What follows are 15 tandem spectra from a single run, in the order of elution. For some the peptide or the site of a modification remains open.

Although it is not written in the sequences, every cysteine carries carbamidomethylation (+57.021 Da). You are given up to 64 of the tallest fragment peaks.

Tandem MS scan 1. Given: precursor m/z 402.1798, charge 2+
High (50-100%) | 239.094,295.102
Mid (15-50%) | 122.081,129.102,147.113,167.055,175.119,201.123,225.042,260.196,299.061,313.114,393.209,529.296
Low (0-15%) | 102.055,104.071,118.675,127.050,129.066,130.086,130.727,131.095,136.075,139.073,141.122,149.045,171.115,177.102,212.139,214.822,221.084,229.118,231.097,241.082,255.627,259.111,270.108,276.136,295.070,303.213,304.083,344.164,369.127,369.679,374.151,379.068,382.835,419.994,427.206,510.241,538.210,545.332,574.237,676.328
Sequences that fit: no confident match

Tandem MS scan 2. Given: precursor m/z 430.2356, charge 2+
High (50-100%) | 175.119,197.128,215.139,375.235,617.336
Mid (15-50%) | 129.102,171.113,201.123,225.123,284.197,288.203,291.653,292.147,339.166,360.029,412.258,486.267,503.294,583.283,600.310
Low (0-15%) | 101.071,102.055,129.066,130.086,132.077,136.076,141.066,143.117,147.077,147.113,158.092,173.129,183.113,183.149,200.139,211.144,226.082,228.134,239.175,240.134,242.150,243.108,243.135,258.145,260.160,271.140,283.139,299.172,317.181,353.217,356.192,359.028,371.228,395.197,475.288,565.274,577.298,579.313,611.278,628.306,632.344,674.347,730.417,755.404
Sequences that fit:
1) ELNQSIR 98%
Formula: C35H62N12O13; Species: Marchantia polymorpha
Fragment assignments:
ion	m/z
immonium Q	101.07
a1	102.06
y1-NH3	158.09
int. SI-CO	173.13
y1	175.12
int. SI-H2O	183.11
int. LN-CO	200.14
int. SI	201.12
a2	215.14
b2-H2O	225.12
int. LN	228.13
int. NQ	243.11
b2	243.14
y2	288.20
b3-H2O	339.17
int. LNQ	356.19
y3	375.24
y4-NH3	486.27
y4	503.29
y5-NH3	600.31
y5	617.34
y6	730.42

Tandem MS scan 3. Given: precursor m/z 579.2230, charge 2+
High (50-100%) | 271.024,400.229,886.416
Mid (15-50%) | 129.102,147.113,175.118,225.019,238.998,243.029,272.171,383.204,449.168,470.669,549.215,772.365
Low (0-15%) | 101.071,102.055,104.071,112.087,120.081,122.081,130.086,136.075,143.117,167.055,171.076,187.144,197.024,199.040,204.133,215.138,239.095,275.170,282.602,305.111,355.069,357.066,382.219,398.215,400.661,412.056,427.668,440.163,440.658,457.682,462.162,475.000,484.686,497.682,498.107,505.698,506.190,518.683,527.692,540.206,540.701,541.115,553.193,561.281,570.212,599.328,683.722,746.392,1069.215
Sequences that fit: no peptide assigned

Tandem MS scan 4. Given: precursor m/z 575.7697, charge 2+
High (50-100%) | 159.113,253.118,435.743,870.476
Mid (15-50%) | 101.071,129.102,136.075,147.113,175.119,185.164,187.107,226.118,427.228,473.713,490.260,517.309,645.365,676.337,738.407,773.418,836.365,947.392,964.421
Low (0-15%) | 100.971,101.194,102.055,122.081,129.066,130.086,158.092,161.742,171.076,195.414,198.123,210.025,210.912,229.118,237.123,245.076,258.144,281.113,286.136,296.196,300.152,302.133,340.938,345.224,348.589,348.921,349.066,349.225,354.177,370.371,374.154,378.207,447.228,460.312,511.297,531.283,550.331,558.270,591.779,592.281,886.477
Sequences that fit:
1) SVQCWGSAQK 95%
Formula: C48H75N15O16S
Fragment assignments:
ion	m/z
immonium Q	101.07
y1-H2O	129.10
y1-NH3	130.09
y1	147.11
a2	159.11
b2	187.11
y5-NH3 2+	237.12
y2-NH3	258.14
y8-H2O 2+	473.71
y5	490.26
y6	676.34
y7	836.37
y8-NH3	947.39
y8	964.42

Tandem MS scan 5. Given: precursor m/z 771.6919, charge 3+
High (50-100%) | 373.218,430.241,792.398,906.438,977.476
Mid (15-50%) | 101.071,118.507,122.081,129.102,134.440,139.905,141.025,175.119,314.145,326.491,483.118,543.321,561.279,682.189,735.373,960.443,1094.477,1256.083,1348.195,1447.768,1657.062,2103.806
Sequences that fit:
1) AAAGANHGETVDGGQANGYAQPTR 90%
Formula: C94H145N33O36; Species: Marchantia polymorpha
Fragment assignments:
ion	m/z
immonium Q	101.07
y1	175.12
int. QAN	314.15
y3	373.22
y6	735.37
y7	792.40
y8	906.44
y9-NH3	960.44
y9	977.48
b12	1094.48

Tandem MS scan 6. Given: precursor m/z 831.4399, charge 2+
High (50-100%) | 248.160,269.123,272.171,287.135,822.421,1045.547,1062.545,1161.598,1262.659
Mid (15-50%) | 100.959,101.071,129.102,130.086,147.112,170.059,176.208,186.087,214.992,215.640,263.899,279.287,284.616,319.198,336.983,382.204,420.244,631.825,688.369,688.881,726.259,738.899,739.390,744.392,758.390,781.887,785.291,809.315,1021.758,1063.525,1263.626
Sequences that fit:
1) GQTITVGNKDEVTATK 99%
Formula: C69H120N20O27; Species: Marchantia polymorpha
Fragment assignments:
ion	m/z
immonium Q	101.07
y1-H2O	129.10
y1-NH3	130.09
y1	147.11
b2	186.09
y2	248.16
b3-H2O	269.12
b3	287.14
y3	319.20
b4-H2O	382.20
y4	420.24
y12 2+	631.83
y13 2+	688.37
y14 2+	738.90
b15 2+	758.39
y10	1062.55
y11	1161.60
y12	1262.66

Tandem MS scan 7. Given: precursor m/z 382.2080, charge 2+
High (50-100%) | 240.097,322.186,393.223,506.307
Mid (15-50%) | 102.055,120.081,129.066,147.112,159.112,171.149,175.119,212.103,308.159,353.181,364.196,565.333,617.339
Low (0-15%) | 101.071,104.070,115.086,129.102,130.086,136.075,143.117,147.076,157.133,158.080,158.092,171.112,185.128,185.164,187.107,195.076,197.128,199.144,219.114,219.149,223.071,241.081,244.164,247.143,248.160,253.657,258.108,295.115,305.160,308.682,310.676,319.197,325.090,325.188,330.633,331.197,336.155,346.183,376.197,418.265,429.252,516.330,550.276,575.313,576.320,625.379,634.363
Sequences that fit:
1) EAGLAFR 85%
2) something else 15%
Formula: C34H54N10O10; Species: Marchantia polymorpha
Fragment assignments:
ion	m/z
int. AG-CO	101.07
a1	102.06
immonium F	120.08
int. AG	129.07
int. GL-CO	143.12
int. LA-CO	157.13
y1-NH3	158.09
int. GL	171.11
y1	175.12
int. LA	185.13
int. AF	219.11
b3-H2O	240.10
y4 2+	253.66
b3	258.11
y2-NH3	305.16
y2	322.19
b4-H2O	353.18
y3-NH3	376.20
y3	393.22
y4	506.31
y6-NH3	617.34
y6	634.36

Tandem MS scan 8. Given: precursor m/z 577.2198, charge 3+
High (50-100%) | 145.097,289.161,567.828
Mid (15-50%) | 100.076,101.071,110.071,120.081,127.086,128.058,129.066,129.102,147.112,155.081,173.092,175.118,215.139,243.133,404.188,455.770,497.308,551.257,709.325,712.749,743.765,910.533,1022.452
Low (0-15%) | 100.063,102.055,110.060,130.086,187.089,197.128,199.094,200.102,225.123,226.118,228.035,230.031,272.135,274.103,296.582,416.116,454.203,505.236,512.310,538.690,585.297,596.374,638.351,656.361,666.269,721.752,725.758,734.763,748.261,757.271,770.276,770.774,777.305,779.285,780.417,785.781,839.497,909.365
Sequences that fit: no confident match

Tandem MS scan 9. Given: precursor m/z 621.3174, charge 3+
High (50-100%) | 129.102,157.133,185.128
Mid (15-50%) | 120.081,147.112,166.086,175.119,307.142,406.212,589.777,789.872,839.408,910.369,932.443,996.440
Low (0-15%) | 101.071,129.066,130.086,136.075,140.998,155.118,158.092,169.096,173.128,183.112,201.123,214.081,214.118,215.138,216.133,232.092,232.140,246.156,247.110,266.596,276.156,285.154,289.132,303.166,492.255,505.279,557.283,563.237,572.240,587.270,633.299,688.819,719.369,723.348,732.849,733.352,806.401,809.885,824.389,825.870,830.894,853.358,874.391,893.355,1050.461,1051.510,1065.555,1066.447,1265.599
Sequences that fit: unknown

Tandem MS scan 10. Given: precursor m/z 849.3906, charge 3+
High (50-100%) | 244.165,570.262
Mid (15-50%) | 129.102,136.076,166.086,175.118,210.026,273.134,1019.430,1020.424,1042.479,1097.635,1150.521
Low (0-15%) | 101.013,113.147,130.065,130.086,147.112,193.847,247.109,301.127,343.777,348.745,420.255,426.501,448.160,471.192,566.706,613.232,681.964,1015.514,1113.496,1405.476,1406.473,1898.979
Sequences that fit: not identified

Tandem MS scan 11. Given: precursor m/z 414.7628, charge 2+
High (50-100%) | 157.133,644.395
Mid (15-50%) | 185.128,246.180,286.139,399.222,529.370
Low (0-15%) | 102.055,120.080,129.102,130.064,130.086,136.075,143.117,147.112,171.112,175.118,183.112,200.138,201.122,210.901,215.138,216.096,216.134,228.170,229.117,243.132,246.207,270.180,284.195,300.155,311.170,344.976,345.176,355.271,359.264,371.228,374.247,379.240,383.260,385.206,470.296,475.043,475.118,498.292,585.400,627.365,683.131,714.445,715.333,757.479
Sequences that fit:
1) ALDVVIAK 90%
Formula: C38H69N9O11; Species: Marchantia polymorpha
Fragment assignments:
ion	m/z
y1-H2O	129.10
y1-NH3	130.09
y1	147.11
a2	157.13
b2	185.13
y2-H2O	200.14
y2-NH3	201.12
int. LD	229.12
int. VIA	284.20
b3	300.16
a4	371.23
y7 2+	379.24
b4	399.22
a5	470.30
b5	498.29
y5	529.37
y6-NH3	627.37
y6	644.40
y7	757.48

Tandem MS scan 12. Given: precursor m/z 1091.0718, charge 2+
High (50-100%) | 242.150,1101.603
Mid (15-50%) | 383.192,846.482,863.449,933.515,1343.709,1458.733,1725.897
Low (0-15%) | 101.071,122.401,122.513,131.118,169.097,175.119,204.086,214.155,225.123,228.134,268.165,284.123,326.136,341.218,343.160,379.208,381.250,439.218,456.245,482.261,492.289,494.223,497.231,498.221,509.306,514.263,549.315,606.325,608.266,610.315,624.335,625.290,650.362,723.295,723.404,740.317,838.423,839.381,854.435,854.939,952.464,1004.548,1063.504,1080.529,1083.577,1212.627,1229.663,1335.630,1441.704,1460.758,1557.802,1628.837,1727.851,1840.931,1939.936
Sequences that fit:
1) LQVDPAVDNQPASPVTGLGFR 99%
Formula: C96H153N27O31
Fragment assignments:
ion	m/z
immonium Q	101.07
int. PA	169.10
y1	175.12
a2	214.16
b2-NH3	225.12
int. QV	228.13
b2	242.15
int. PAV	268.17
int. DPA	284.12
b3	341.22
int. QVD	343.16
y3	379.21
int. VDPA	383.19
b4-NH3	439.22
b4	456.25
y4	492.29
y5	549.32
b6-H2O	606.33
b6	624.34
int. PAVDNQ	625.29
y6	650.36
b7	723.40
b8	838.42
y8	846.48
y17-NH3 2+	854.94
y17 2+	863.45
y9	933.52
b9	952.46
y10	1004.55
b10-NH3	1063.50
b10	1080.53
y11	1101.60
y12-NH3	1212.63
y12	1229.66
y13	1343.71
y14-NH3	1441.70
y14	1458.73
y15	1557.80
y16	1628.84
y17	1725.90
y18	1840.93

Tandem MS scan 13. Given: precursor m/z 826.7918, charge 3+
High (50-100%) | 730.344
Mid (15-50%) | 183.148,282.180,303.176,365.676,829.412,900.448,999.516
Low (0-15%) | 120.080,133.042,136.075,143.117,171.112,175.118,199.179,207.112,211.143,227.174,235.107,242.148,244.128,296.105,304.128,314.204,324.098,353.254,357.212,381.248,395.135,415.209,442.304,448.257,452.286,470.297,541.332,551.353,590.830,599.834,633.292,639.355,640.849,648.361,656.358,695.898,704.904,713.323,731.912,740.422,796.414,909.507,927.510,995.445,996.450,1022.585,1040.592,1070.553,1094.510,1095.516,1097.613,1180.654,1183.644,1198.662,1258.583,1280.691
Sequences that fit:
1) ILSGVADGLTLGTPIAVAVPNTDQR 99%
Formula: C108H184N30O36; Species: Marchantia polymorpha
Fragment assignments:
ion	m/z
int. VA-CO	143.12
int. VA	171.11
y1	175.12
int. PI-CO	183.15
a2	199.18
int. PI	211.14
b2	227.17
int. AVA	242.15
int. SGV	244.13
int. PIA	282.18
y2	303.18
b3	314.20
int. LSGV	357.21
y6 2+	365.68
int. PIAV	381.25
y7 2+	415.21
b5-H2O	452.29
b5	470.30
b6	541.33
int. PIAVAV	551.35
y5	633.29
y12 2+	640.85
b7	656.36
y6-NH3	713.32
y6	730.34
y7	829.41
y8	900.45
b10-H2O	909.51
b10	927.51
y9	999.52
b11-H2O	1022.59
b11	1040.59
y10	1070.55
b12	1097.61
b13-H2O	1180.65
y11	1183.64
b13	1198.66
y12	1280.69

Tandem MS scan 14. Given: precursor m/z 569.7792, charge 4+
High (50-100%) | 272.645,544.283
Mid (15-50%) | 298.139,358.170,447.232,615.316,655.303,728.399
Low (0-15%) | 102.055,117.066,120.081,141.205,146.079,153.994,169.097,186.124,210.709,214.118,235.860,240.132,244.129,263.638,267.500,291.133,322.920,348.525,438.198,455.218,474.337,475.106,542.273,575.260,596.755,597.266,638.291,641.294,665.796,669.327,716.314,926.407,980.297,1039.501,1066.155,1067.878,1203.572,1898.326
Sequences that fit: unidentified

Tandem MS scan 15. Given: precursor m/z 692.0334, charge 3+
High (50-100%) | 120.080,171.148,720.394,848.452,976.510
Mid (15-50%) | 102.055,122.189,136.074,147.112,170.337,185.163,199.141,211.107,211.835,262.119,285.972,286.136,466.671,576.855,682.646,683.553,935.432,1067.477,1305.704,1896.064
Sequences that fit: no peptide assigned

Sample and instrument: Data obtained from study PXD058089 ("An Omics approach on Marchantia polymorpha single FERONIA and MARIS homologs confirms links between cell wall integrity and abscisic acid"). The sample was taken from Marchantia polymorpha. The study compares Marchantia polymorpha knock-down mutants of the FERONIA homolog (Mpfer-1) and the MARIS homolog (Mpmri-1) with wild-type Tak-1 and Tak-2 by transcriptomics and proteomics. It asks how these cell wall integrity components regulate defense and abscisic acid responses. Sample details: run type: fraction series; material: thallus with rhizoids; pooled conditions: Tak-1, Tak-2, Mpfer-1, Mpmri-1; extract: strong cation exchange fractionation; fraction: SCX fraction 6. Cleaved with trypsin. Instrument used: Q Exactive Plus. Fragmentation used: HCD.